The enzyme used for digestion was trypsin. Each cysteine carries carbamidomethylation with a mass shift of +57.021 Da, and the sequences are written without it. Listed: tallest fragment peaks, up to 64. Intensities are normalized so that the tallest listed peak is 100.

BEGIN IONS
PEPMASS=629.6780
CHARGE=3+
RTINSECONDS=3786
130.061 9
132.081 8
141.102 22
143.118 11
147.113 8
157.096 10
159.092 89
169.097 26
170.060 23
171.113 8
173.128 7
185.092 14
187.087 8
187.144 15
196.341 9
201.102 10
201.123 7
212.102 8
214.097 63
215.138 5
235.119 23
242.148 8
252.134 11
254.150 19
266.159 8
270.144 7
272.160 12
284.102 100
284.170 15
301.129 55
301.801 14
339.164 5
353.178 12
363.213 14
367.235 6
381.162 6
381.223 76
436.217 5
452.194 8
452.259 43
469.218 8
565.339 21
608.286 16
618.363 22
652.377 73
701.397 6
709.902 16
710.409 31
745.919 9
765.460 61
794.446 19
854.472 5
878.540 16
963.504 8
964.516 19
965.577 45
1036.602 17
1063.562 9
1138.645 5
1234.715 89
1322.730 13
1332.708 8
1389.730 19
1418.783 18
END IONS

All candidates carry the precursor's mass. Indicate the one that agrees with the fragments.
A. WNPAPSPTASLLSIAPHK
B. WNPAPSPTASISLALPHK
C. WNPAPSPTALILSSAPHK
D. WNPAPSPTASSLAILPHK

Option A: WNPAPSPTASLLSIAPHK. Looking at matched b and y ions, we get 15 for A, 13 for B, 11 for C and 11 for D.

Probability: 99%
Marked peaks: y1 = 147.113; y2 = 284.170; y3 = 381.223; y4 = 452.259; y5 = 565.339; y6 = 652.377; y7 = 765.460; y8 = 878.540; y9 = 965.577; y10 = 1036.602; y12 = 1234.715; y14 = 1418.783; y14++ = 709.902; b2 = 301.129; b4 = 469.218; y2-H2O = 266.159; y3-H2O = 363.213; y14-NH3++ = 701.397; b2-NH3 = 284.102; b4-NH3 = 452.194; internal-PA-CO = 141.102; internal-PS-CO = 157.096; internal-PA = 169.097; internal-SL-CO = 173.128; internal-PS = 185.092; internal-SL = 201.123; internal-NP = 212.102; internal-PH = 235.119; internal-PTA-H2O = 252.134; internal-ASL-H2O = 254.150; internal-PTA = 270.144; internal-ASL = 272.160; internal-PAPS = 353.178; immonium W = 159.092